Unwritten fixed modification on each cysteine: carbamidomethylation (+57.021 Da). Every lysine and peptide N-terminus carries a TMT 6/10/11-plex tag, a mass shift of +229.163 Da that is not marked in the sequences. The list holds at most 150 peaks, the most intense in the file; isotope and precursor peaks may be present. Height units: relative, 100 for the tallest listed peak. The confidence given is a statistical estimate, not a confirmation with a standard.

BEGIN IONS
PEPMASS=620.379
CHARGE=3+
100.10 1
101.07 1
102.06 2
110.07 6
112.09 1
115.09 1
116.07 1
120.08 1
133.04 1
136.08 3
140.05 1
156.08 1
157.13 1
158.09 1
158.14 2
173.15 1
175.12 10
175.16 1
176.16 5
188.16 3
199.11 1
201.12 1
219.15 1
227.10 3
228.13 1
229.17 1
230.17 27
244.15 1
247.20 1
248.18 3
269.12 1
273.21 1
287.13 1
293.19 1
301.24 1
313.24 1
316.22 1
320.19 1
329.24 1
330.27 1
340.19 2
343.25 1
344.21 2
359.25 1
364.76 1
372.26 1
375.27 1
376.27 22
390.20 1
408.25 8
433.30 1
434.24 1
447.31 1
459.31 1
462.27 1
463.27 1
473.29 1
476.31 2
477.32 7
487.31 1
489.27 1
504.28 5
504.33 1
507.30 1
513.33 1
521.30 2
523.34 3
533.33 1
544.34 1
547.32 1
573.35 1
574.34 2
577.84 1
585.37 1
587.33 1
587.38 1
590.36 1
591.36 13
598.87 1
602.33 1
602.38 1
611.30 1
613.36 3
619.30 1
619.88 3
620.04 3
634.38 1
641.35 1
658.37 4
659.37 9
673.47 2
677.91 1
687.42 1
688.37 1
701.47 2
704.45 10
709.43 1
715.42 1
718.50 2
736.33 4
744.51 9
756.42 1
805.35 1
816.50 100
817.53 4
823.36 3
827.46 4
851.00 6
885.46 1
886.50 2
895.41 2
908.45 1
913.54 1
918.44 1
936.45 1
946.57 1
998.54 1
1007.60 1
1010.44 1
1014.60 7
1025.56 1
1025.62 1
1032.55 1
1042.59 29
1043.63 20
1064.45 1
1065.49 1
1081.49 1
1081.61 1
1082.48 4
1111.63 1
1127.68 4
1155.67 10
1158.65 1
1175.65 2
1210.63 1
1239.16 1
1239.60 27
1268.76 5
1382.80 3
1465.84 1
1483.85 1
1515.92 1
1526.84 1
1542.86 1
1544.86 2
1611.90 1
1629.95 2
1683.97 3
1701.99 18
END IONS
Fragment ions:
- 376.27: y1
- 477.32: y2
- 591.36: y3
- 704.45: y4
- 817.53: y5
- 946.57: y6
- 1043.63: y7
- 1158.65: y8
- 1515.92: y9
- 344.21: b1
- 701.47: b2
- 816.50: b3
- 913.54: b4
- 1042.59: b5
- 1155.67: b6
- 1268.76: b7
- 1382.80: b8
- 1483.85: b9
- 359.25: y1-NH3
- 459.31: y2-H2O
- 573.35: y3-H2O
- 574.34: y3-NH3
- 687.42: y4-NH3
- 1025.62: y7-H2O
- 1025.56: b5-NH3
- 1465.84: b9-H2O
- 316.22: a1
- 673.47: a2
- 1014.60: a5
- 1127.68: a6
- 199.11: internal PE-CO
- 227.10: internal PE
- 228.13: internal LN
- 340.19: internal PEI
- 473.29: internal KD
- 102.06: Imm-E
- 230.17: intact tag
Best match: NKDPEILNTK (confidence 99%)
Modifications: only the fixed ones; Theoretical neutral mass: 1858.1132 Da; Intensity explained: 56%; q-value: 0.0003; Taxon: Nematostella vectensis; Residues whose order the peaks leave open: none

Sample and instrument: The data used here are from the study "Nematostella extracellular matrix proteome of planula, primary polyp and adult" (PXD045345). The sample is from Nematostella vectensis. Conditions of this sample: material: decellularized mesoglea (extracellular matrix). Digestion protease: trypsin. Recorded on Q Exactive.